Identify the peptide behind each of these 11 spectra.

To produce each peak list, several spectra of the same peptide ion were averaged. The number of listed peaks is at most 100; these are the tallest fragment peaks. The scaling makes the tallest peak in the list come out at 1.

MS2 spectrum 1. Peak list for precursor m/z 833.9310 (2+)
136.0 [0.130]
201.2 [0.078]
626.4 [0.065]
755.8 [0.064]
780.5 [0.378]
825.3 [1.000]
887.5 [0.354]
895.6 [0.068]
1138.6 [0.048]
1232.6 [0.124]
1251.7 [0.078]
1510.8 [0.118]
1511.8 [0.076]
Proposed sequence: RPYILEDSYNQLR - 0.90
Matched intensity: 90% | Bonds covered: 4 of 12 | Order taken from the database: P2-E6, S8-N10, Q11-R13
Identified fragments: 780.5 y6, 895.6 y7, 1510.8 y12, 755.8 y12++, 887.5 b7, 1251.7 b10, 1232.6 y10-H2O, 626.4 b5-NH3, 825.3 prec-H2O++, 1511.8 y12 13C

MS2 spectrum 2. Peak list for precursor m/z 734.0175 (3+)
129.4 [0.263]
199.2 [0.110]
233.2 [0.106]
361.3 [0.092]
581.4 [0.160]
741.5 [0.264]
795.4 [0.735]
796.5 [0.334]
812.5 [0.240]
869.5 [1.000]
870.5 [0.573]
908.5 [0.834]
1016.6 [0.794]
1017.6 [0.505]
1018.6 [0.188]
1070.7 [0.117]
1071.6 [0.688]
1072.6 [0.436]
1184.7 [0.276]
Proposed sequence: SPHGSEAEIYLFGAC(cam)VTSFK - 0.90
Matched intensity: 90% | Bonds covered: 8 of 19 | Order taken from the database: S1-E8, V16-K20
Identified fragments: 581.4 y5, 741.5 y6, 812.5 y7, 869.5 y8, 1016.6 y9, 795.4 b8, 908.5 b9, 1071.6 b10, 1184.7 b11, 361.3 b4-H2O, 796.5 b8 13C, 870.5 y8 13C, 1017.6 y9 13C, 1072.6 b10 13C

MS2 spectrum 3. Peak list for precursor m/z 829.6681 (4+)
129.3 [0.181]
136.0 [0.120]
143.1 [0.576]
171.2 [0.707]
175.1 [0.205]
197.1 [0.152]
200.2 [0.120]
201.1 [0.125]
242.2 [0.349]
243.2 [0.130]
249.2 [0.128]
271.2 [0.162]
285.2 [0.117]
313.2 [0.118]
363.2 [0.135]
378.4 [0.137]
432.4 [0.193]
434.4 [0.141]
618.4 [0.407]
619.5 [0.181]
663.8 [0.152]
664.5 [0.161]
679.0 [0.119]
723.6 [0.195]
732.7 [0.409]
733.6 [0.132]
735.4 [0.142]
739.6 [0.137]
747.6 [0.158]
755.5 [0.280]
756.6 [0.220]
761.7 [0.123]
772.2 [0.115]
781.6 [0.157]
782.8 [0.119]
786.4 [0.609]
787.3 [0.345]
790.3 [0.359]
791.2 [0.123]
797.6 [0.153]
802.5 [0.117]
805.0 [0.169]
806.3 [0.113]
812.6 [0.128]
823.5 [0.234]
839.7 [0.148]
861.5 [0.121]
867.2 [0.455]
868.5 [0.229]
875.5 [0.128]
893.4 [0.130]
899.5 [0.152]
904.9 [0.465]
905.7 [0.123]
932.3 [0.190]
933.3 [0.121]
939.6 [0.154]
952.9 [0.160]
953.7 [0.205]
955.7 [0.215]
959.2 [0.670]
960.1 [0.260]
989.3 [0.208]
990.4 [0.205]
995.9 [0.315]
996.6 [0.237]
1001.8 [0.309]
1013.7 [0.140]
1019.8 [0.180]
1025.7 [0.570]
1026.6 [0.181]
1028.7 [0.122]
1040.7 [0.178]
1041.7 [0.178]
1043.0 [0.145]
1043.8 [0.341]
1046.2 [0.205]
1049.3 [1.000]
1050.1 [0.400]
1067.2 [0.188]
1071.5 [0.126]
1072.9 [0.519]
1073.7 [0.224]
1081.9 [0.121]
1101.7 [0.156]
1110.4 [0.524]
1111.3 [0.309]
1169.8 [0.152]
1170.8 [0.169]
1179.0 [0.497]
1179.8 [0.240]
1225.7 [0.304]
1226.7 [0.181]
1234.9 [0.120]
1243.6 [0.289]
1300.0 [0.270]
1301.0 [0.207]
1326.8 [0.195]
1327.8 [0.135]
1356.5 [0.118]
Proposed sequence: VAAAQYILEHGADINAVDHTGQ(deam)TALHWSAVR - 0.90 / VAAAQYILEHGADIN(deam)AVDHTGQTALHWSAVR - 0.10
The peaks do not settle the modification site.
Matched intensity: 39% | Bonds covered: 20 of 30 | Order taken from the database: V1-A2, G11-D13, I14-N15, A16-H19, G21-Q22, S28-V30
Identified fragments (top candidate): 175.1 y1, 432.4 y4, 618.4 y5, 755.5 y6, 378.4 y6++, 868.5 y7, 939.6 y8, 1040.7 y9, 1226.7 y11, 664.5 y12++, 875.5 y16++, 989.3 y18++, 1110.4 y21++, 1179.0 y22++, 1243.6 y23++, 867.2 y24+++, 904.9 y25+++, 959.2 y26+++, 1025.7 y28+++, 1049.3 y29+++, 171.2 b2, 242.2 b3, 313.2 b4, 143.1 a2, 802.5 a8, 136.0 imm Y, 619.5 y5 13C

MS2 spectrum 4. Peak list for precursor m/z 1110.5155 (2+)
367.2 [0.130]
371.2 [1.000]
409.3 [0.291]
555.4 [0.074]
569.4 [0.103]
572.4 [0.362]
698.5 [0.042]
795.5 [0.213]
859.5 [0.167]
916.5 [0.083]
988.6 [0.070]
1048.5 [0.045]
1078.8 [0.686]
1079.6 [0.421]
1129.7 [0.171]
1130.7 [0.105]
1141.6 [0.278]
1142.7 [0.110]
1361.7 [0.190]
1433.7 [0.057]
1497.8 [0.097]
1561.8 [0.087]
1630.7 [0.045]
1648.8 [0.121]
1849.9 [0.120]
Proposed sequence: RVDPEM(ox)DGYPQEQSPLTNK - 0.90
Matched intensity: 55% | Bonds covered: 6 of 18 | Order taken from the database: R1-D3, P4-D7, G8-Y9, P10-E12, P15-K19
Identified fragments: 572.4 y5, 1141.6 y10, 1361.7 y12, 1849.9 y16, 371.2 b3, 859.5 b7, 1433.7 b12, 1561.8 b13, 1648.8 b14, 555.4 y5-NH3, 1630.7 b14-H2O, 569.4 a5, 916.5 b8 or y8, 1142.7 y10 13C

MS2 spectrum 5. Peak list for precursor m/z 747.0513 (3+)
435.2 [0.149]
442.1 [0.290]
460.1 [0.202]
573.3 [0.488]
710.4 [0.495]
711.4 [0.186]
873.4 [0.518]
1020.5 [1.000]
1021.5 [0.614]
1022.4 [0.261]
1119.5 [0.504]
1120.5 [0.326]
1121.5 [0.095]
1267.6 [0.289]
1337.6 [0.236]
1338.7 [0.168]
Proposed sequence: TADTALLSEAFVFYHAVLDR - 0.90
Matched intensity: 81% | Bonds covered: 6 of 19 | Order taken from the database: T1-A5, L6-E9, A10-F11, H15-R20
Identified fragments: 710.4 y6, 873.4 y7, 1020.5 y8, 1119.5 y9, 1337.6 y11, 460.1 b5, 442.1 b5-H2O, 573.3 y5 or b6, 711.4 y6 13C, 1021.5 y8 13C, 1338.7 y11 13C

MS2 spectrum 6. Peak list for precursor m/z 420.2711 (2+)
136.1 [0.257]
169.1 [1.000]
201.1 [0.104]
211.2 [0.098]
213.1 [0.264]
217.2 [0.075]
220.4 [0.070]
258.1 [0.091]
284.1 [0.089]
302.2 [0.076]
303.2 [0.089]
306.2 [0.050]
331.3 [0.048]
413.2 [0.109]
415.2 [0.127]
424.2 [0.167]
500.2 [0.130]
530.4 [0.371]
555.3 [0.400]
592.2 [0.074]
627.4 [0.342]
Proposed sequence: VLPVLNGK - 0.90
Matched intensity: 24% | Bonds covered: 2 of 7 | Order taken from the database: V1-L2, V4-K8
Identified fragments: 530.4 y5, 627.4 y6, 213.1 b2

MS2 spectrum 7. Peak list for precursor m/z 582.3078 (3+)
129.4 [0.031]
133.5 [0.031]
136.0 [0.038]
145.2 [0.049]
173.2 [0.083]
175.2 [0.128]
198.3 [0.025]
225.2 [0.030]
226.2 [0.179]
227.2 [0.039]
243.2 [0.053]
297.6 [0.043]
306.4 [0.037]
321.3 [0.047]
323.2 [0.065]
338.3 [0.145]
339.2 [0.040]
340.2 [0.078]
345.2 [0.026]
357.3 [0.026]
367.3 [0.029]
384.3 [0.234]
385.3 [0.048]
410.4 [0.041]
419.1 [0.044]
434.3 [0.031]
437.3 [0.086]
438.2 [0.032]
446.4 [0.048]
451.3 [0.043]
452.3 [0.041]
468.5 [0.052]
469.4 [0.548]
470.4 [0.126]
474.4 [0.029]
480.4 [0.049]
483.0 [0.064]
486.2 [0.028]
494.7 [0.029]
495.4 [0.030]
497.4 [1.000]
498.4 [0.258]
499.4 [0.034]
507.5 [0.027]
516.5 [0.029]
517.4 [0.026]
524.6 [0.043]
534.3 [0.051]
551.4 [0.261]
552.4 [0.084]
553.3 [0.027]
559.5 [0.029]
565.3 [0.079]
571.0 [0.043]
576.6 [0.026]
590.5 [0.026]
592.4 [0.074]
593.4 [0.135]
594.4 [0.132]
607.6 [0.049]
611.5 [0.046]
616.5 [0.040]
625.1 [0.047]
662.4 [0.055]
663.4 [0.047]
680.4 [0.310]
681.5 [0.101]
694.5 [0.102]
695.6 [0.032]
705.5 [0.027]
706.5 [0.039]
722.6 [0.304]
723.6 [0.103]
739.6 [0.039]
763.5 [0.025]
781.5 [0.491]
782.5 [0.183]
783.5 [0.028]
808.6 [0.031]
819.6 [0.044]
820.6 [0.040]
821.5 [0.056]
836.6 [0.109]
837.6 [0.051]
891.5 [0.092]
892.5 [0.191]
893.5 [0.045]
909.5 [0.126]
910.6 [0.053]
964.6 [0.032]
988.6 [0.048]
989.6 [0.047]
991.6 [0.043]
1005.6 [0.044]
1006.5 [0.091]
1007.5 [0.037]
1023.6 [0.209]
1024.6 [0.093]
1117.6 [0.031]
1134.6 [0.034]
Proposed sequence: RLNLPQNQTENVYR - 0.99
Matched intensity: 64% | Bonds covered: 10 of 13 | Order taken from the database: R1-N3, P5-Q6
Identified fragments: 175.2 y1, 338.3 y2, 437.3 y3, 551.4 y4, 680.4 y5, 781.5 y6, 909.5 y7, 1023.6 y8, 384.3 b3, 497.4 b4, 722.6 b6, 836.6 b7, 964.6 b8, 534.3 y4-NH3, 662.4 y5-H2O, 763.5 y6-H2O, 891.5 y7-H2O, 892.5 y7-NH3, 1006.5 y8-NH3, 367.3 b3-NH3, 480.4 b4-NH3, 705.5 b6-NH3, 469.4 a4, 694.5 a6, 385.3 b3 13C, 438.2 y3 13C, 498.4 b4 13C, 552.4 y4 13C, 723.6 b6 13C, 782.5 y6 13C, 837.6 b7 13C, 893.5 y7-NH3 13C, 910.6 y7 13C, 1007.5 y8-NH3 13C, 1024.6 y8 13C

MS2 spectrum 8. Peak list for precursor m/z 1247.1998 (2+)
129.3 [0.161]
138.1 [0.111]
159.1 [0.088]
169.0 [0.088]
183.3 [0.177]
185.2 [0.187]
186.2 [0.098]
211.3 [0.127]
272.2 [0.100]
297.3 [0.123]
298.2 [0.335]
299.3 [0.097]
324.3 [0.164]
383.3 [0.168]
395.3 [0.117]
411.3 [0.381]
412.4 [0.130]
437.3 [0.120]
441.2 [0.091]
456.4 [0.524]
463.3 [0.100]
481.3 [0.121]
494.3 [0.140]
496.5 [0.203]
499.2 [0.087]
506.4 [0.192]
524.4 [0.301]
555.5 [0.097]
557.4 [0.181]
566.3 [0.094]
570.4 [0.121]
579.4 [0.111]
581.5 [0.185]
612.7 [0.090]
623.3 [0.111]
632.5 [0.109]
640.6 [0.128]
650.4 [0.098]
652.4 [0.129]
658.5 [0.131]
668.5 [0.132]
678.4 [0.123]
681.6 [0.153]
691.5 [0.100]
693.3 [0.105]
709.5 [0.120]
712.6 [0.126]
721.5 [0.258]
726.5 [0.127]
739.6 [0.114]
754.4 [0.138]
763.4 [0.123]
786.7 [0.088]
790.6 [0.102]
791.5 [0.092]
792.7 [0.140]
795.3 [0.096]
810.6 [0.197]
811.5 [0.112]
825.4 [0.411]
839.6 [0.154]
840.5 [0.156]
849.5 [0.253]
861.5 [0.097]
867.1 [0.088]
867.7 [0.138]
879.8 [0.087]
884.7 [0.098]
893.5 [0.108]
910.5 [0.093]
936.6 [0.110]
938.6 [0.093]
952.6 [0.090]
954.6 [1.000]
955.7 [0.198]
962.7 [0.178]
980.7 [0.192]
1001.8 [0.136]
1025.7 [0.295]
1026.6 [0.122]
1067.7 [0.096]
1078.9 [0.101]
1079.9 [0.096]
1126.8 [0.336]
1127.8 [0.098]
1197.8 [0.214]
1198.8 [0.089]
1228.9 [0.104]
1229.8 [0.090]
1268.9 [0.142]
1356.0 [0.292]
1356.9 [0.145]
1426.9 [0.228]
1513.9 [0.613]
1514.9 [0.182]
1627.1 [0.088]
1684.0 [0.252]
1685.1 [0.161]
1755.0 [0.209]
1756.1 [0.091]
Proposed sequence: SPLLLGSAAGISASAATAPAQTTPLVK - 0.99
Matched intensity: 59% | Bonds covered: 21 of 26 | Order taken from the database: S1-P2, P19-A20, P24-K27
Identified fragments: 456.4 y4, 557.4 y5, 658.5 y6, 786.7 y7, 954.6 y9, 1025.7 y10, 1126.8 y11, 1197.8 y12, 1268.9 y13, 678.4 y14++, 1426.9 y15, 1513.9 y16, 1627.1 y17, 1684.0 y18, 1755.0 y19, 185.2 b2, 298.2 b3, 411.3 b4, 524.4 b5, 581.5 b6, 668.5 b7, 739.6 b8, 810.6 b9, 867.7 b10, 980.7 b11, 1067.7 b12, 129.3 y1-H2O, 506.4 b5-H2O, 721.5 b8-H2O, 849.5 b10-H2O, 962.7 b11-H2O, 383.3 a4, 496.5 a5, 952.6 a11, 640.6 a7 or y6-H2O, 839.6 a10 or y8-H2O, 412.4 b4 13C, 811.5 b9 13C, 955.7 y9 13C, 1026.6 y10 13C, 1127.8 y11 13C, 1198.8 y12 13C, 1514.9 y16 13C, 1685.1 y18 13C, 1756.1 y19 13C

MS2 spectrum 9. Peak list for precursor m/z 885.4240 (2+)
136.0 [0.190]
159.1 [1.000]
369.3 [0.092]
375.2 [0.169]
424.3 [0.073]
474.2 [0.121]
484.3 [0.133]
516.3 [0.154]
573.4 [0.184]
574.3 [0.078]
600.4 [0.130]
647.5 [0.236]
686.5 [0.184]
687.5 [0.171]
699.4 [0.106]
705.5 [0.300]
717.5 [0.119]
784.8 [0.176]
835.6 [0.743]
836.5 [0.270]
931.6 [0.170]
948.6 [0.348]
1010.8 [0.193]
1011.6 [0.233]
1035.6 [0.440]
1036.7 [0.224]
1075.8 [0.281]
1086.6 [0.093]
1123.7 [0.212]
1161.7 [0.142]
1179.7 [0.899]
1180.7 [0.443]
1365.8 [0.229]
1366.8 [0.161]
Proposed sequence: SVMSDAGSSLMGIGTATGK - 0.90
Matched intensity: 69% | Bonds covered: 6 of 18 | Order taken from the database: S1-S4, D5-A6, G7-S8, M11-G12, I13-K19
Identified fragments: 647.5 y7, 835.6 y9, 948.6 y10, 1035.6 y11, 1179.7 y13, 1365.8 y15, 1123.7 b12, 516.3 y6-H2O, 686.5 y8-H2O, 931.6 y10-NH3, 1161.7 y13-H2O, 573.4 b6-H2O, 159.1 a2, 836.5 y9 13C, 1036.7 y11 13C, 1180.7 y13 13C, 1366.8 y15 13C

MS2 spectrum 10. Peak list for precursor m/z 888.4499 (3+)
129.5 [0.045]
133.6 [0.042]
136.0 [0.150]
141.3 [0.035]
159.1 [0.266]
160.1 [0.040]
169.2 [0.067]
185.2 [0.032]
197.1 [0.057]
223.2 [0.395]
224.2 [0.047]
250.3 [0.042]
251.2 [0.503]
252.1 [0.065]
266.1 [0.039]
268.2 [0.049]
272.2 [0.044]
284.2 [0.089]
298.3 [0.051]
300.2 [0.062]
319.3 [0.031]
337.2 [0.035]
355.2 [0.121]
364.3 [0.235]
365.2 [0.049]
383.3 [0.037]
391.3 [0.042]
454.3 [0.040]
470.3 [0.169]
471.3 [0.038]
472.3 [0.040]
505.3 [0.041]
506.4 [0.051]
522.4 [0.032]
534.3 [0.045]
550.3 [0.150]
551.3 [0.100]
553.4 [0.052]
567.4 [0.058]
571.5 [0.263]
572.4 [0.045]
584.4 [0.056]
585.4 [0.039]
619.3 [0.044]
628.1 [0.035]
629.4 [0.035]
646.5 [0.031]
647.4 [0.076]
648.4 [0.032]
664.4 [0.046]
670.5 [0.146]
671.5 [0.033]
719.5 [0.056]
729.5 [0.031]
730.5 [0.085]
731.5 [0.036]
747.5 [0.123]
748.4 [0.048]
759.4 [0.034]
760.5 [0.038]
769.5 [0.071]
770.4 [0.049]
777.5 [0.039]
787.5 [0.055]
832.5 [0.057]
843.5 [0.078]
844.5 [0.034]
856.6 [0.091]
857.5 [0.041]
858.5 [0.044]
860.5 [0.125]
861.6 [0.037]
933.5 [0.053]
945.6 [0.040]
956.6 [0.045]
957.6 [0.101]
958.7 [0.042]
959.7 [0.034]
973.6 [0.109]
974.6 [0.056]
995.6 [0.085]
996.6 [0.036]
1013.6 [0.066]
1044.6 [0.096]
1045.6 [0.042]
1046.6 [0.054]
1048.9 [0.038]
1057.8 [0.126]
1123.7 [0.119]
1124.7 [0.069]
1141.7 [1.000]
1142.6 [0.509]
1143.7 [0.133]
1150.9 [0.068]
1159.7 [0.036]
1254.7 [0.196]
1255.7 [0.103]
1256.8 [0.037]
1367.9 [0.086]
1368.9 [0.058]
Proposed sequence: SYIWPVTGDNYLLPSTSVVTDAHK - 0.99
Matched intensity: 62% | Bonds covered: 16 of 23 | Order taken from the database: S1-Y2, V6-Y11, H23-K24
Identified fragments: 284.2 y2, 355.2 y3, 470.3 y4, 571.5 y5, 670.5 y6, 769.5 y7, 856.6 y8, 957.6 y9, 1044.6 y10, 1141.7 y11, 1254.7 y12, 1367.9 y13, 1057.8 y20++, 251.2 b2, 364.3 b3, 550.3 b4, 647.4 b5, 553.4 y5-H2O, 1123.7 y11-H2O, 629.4 b5-H2O, 223.2 a2, 136.0 imm Y, 159.1 imm W, 365.2 b3 13C, 471.3 y4 13C, 572.4 y5 13C, 648.4 b5 13C, 671.5 y6 13C, 857.5 y8 13C, 958.7 y9 13C, 1045.6 y10 13C, 1142.6 y11 13C, 1255.7 y12 13C, 1368.9 y13 13C

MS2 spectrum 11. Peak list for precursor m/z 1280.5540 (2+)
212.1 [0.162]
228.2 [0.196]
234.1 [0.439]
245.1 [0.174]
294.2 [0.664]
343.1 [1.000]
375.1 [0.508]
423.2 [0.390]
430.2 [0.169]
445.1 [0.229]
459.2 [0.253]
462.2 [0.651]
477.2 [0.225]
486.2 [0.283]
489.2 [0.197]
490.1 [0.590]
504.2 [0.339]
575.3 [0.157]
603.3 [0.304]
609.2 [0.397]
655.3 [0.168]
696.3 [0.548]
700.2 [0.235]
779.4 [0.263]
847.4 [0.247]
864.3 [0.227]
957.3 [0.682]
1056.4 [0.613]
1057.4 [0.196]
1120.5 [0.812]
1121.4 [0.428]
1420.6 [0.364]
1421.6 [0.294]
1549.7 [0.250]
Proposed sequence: VENFLNM(ox)FESNVYNM(ox)SDAEFK - 0.99
Matched intensity: 67% | Bonds covered: 12 of 20 | Order taken from the database: V1-N3, N6-M7, S10-V12, N14-M15, D17-A18, F20-K21
Identified fragments: 294.2 y2, 423.2 y3, 609.2 y5, 696.3 y6, 957.3 y8, 1120.5 y9, 1420.6 y12, 1549.7 y13, 343.1 b3, 490.1 b4, 603.3 b5, 864.3 b7, 477.2 y4-NH3, 700.2 b6-NH3, 847.4 b7-NH3, 462.2 a4, 575.3 a5, 1121.4 y9 13C, 1421.6 y12 13C

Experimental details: Sample species: Zea mays. Ions fragmented via HCD. Fragment m/z values are accurate only to about 0.5.